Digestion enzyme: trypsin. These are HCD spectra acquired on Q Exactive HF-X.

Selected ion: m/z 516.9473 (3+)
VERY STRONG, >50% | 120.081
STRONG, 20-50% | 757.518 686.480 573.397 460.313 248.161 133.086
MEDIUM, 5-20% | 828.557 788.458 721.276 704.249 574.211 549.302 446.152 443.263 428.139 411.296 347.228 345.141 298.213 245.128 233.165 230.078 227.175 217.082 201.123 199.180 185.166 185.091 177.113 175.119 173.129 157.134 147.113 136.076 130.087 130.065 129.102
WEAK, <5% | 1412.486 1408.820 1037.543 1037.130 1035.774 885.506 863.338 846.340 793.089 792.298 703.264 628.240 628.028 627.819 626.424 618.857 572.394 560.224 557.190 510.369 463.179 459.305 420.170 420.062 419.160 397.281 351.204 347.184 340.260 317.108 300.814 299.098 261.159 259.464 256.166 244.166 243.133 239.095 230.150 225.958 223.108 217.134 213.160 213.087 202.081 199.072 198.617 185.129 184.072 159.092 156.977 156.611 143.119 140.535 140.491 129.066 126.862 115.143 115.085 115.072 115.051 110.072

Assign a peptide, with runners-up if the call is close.
NDSEQFAALLLVTK
Estimated confidence: 0.99
Lower-ranked matches: none close

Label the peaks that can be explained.
120.081 imm F, 129.102 y1-18, 130.087 y1-17, 147.113 y1, 157.134 internal AL-28, 173.129 internal VT-28, 185.129 internal AL, 185.166 internal LV-28, 199.072 internal SE-18, 199.180 internal LL-28, 201.123 internal VT, 202.081 a2, 213.160 internal LV, 217.082 internal SE, 227.175 internal LL, 230.078 b2, 230.150 y2-18, 248.161 y2, 256.166 internal AAL, 298.213 internal ALL, 299.098 b3-18, 317.108 b3, 340.260 internal LLL, 345.141 internal SEQ, 347.228 y3, 411.296 internal ALLL, 428.139 b4-18, 446.152 b4, 460.313 y4, 557.190 b5-17, 573.397 y5, 574.211 b5, 686.480 y6, 703.264 b6-18, 704.249 b6-17, 721.276 b6, 757.518 y7, 828.557 y8